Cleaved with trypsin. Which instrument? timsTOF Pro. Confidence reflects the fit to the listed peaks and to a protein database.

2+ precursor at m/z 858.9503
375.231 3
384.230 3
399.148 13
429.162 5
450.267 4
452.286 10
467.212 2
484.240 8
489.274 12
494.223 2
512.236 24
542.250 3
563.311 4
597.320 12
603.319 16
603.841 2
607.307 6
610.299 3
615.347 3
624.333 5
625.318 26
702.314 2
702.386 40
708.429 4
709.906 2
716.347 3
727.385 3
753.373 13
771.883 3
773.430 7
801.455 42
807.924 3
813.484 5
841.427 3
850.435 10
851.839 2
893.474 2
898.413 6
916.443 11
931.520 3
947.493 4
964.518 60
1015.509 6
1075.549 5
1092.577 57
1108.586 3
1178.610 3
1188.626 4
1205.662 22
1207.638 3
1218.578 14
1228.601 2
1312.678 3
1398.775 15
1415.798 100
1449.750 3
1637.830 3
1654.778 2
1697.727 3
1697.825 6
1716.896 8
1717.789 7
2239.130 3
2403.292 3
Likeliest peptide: GDEPLLQYVVNNSLR [99%]
Theoretical neutral mass: 1715.8842 Da | Mass error: +1.0 ppm | Bond coverage: 10 of 14 | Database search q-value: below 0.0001 | Observed mass: 1715.886 Da
Assigned peaks:
375.231 → y3
489.274 → y4
603.319 → y5
702.386 → y6
801.455 → y7
964.518 → y8
1092.577 → y9
1205.662 → y10
1415.798 → y12
399.148 → b4
512.236 → b5
625.318 → b6
753.373 → b7
916.443 → b8
1015.509 → b9
1228.601 → b11
947.493 → y8-NH3
1075.549 → y9-NH3
1188.626 → y10-NH3
1398.775 → y12-NH3
494.223 → b5-H2O
607.307 → b6-H2O
484.240 → a5
597.320 → a6
850.435 → prec-NH3 2+
1716.896 → prec
452.286 → int(PLLQ)
615.347 → int(PLLQY)